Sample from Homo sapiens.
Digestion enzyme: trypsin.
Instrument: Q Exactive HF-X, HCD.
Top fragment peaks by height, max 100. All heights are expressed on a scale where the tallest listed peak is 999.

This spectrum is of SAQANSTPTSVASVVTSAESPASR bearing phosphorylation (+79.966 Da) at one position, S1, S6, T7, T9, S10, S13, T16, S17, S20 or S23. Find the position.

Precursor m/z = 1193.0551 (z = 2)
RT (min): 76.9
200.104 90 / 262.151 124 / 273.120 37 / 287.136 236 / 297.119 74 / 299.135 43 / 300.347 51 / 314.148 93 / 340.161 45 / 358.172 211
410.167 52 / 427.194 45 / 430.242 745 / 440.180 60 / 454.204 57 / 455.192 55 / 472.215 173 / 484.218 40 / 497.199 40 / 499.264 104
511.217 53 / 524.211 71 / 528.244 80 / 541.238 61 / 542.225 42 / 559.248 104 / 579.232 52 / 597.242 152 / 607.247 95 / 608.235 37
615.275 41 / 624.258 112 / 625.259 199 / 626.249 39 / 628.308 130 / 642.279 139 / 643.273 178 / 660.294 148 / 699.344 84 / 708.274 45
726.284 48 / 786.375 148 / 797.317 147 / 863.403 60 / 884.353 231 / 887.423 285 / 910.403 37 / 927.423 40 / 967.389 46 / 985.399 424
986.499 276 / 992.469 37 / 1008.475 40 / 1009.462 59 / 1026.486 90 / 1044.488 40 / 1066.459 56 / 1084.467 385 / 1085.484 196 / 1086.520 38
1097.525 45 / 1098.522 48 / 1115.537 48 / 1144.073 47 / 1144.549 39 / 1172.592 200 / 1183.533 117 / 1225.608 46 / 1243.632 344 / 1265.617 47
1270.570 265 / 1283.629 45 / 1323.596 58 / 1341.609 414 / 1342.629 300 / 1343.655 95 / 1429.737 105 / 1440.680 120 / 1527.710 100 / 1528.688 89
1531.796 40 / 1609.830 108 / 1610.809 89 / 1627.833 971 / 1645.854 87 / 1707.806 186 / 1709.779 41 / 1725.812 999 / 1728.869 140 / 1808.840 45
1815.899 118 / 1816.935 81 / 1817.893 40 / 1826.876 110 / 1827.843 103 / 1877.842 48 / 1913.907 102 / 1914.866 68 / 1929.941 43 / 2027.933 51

It is S20, and not S17, that fits y5 at 597.242, y6 at 726.284 and y7 at 797.317. y2 at 262.151 and y4 at 430.242: consistent with S20, not with S23. The evidence from y5 at 597.242, y7 at 797.317 and y8 at 884.353 fits S20 and not T16. The modified site is S20, giving SAQANSTPTSVASVVTSAES(ph)PASR.

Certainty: 0.99
What each peak is: {"200.104": "internal AQ", "262.151": "y2", "273.120": "internal ANS", "287.136": "b3", "314.148": "internal QAN", "340.161": "b4-H2O", "358.172": "b4", "430.242": "y4", "454.204": "b5-H2O", "455.192": "b5-NH3", "472.215": "b5", "499.264": "y5-H3PO4", "541.238": "b6-H2O", "542.225": "b6-NH3", "559.248": "b6", "579.232": "y5-H2O", "597.242": "y5", "628.308": "y6-H3PO4", "642.279": "b7-H2O", "643.273": "b7-NH3", "660.294": "b7", "699.344": "y7-H3PO4", "708.274": "y6-H2O", "726.284": "y6", "786.375": "y8-H3PO4", "797.317": "y7", "863.403": "y17 2+", "884.353": "y8", "887.423": "y9-H3PO4", "927.423": "b10-H2O", "967.389": "y9-H2O", "985.399": "y9", "986.499": "y10-H3PO4", "1026.486": "b11-H2O", "1044.488": "b11", "1066.459": "y10-H2O", "1084.467": "y10", "1097.525": "b12-H2O", "1098.522": "b12-H2O 13C", "1115.537": "b12", "1144.073": "precursor-H3PO4 2+", "1172.592": "y12-H3PO4", "1183.533": "y11", "1243.632": "y13-H3PO4", "1270.570": "y12", "1283.629": "b14-H2O", "1323.596": "y13-H2O", "1341.609": "y13", "1429.737": "y15-H3PO4", "1440.680": "y14", "1527.710": "y15", "1627.833": "y17-H3PO4", "1707.806": "y17-H2O", "1725.812": "y17", "1728.869": "y18-H3PO4", "1808.840": "y18-H2O", "1815.899": "y19-H3PO4", "1913.907": "y19", "1929.941": "y20-H3PO4", "2027.933": "y20"}